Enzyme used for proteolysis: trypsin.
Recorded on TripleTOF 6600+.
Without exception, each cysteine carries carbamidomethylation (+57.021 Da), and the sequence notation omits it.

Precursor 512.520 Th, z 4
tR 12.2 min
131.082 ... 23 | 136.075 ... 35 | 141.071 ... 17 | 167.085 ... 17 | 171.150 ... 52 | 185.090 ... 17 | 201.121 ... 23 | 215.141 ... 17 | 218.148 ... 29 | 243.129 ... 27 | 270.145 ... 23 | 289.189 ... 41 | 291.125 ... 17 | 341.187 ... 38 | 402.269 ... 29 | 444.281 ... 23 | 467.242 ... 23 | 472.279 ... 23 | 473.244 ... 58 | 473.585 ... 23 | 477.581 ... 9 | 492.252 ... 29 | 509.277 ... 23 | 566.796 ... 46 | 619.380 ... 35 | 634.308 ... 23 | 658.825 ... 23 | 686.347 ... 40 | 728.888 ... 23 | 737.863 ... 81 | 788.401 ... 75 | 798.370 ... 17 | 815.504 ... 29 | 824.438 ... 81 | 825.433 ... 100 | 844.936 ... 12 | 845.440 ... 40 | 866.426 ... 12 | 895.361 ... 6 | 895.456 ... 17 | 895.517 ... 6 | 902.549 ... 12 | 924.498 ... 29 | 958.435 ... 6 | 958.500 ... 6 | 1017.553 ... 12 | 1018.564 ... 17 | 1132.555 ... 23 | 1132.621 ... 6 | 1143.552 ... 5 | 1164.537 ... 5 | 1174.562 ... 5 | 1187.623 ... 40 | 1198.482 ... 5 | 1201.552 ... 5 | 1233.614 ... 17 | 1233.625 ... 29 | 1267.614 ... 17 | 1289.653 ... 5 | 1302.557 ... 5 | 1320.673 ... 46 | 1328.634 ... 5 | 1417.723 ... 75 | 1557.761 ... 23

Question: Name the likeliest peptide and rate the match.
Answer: ASSLLTGPSTDDSPVTDKKK [99%]

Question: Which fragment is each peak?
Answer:
- a2, 131.082
- b4-H2O, 341.187
- a5, 444.281
- b5, 472.279
- y13 3+, 473.244
- y14 3+, 492.252
- y9 2+, 509.277
- y10 2+, 566.796
- y5, 619.380
- y14 2+, 737.863
- y15 2+, 788.401
- y7, 815.504
- y16 2+, 844.936
- y9, 1017.553
- y11, 1233.625
- y12, 1320.673
- y13, 1417.723
- y15-H2O, 1557.761